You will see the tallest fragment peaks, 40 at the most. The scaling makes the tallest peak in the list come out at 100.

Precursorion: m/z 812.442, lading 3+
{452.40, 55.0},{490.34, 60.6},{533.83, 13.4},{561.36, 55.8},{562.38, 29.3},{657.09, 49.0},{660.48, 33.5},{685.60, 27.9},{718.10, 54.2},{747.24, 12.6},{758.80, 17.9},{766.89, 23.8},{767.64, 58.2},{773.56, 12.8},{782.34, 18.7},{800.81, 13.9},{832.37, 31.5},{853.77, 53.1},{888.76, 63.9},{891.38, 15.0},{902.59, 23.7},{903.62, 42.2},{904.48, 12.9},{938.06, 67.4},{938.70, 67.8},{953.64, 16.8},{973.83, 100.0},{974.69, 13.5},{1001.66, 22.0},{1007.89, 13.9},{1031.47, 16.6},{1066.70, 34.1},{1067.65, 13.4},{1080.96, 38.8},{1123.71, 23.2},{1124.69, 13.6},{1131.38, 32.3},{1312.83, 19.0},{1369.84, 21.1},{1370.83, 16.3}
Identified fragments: {"y4+": 490.34, "y5+": 561.36, "y6+": 660.48, "y7+": 773.56, "y8+": 902.59, "y9+": 1001.66, "y12+": 1312.83, "y12++": 657.09, "y13+": 1369.84, "y13++": 685.60, "y14++": 766.89, "b6+": 903.62, "b7+": 1066.70, "b8+": 1123.71, "b11++": 718.10, "b12++": 767.64, "b13++": 832.37, "b14++": 888.76, "b15++": 938.06, "b16++": 973.83, "b17++": 1031.47, "b18++": 1080.96, "b19++": 1131.38, "b6+ M+1": 904.48, "b7+ M+1": 1067.65, "b8+ M+1": 1124.69, "y13+ M+1": 1370.83}
Likeliest peptide: (tmtpro)-VVNSQAYGPDVVELVADVTR (very high, 99%)
PTMs: a TMTpro tag on the N-terminus
Elemental formula: C101[13C]7H176N26[15N]2O35
Theoretical neutral mass: 2434.3028 Da
Explained intensity: 74%
Bonds covered: 12 of 19

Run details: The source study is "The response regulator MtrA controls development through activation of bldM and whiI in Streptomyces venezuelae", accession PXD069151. The sample analysed here came from Streptomyces venezuelae. The study asks how the response regulator MtrA controls development in Streptomyces venezuelae, whose deletion mutant is bald on R2YE but sporulates on MYM agar. Wild-type and mtrA deletion strains were grown on MYM or R2YE (without glucose) agar and compared by TMT-multiplexed proteomics. The sample: strain: NRRL B-65442; material: mycelium from agar colonies; time: 5 days; mixed channels: wild type and mtrA deletion, each on MYM agar and R2YE agar; genome: NZ_CP018074.1. Peptides were generated by digestion with trypsin. For these measurements the instrument was Orbitrap Eclipse and fragmentation was done by CID. Fragment tolerance: 0.5 m/z.